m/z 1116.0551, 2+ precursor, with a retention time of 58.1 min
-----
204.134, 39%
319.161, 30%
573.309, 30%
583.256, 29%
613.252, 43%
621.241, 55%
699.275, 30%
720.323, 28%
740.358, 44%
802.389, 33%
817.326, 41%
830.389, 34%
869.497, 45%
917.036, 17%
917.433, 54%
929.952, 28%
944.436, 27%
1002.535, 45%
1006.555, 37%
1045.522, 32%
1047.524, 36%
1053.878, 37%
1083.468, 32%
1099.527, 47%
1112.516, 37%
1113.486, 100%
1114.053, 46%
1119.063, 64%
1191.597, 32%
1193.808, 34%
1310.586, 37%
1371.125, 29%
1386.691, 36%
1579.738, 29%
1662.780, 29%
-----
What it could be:
#1 [Gln->pyro-Glu]-QLVNSSFADLQKPQMELDGK (0.90)
Mods: cyclisation to pyroglutamate on the N-terminus; Chemical formula: C97H155N25O33S; Theoretical neutral mass: 2230.0940 Da; Mass error: +0.7 ppm; Matched intensity: 17%; Cleavages seen: 5 of 19; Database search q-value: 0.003; Precursor neutral mass: 2230.096 Da; Order not shown by the fragments: Q1-A8, D9-Q11, P13-L17, G19-K20
Annotated peaks: 204.13 -> y2, 319.16 -> y3, 802.39 -> y7-H2O, 830.39 -> b8, 917.43 -> y8, 1045.52 -> y9

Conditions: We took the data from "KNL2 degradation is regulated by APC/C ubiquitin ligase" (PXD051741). Taxon: Arabidopsis thaliana. Sample details: extract: IgG bead affinity purification, in-gel tryptic digest. The proteins underwent trypsin digestion. Instrument: maXis.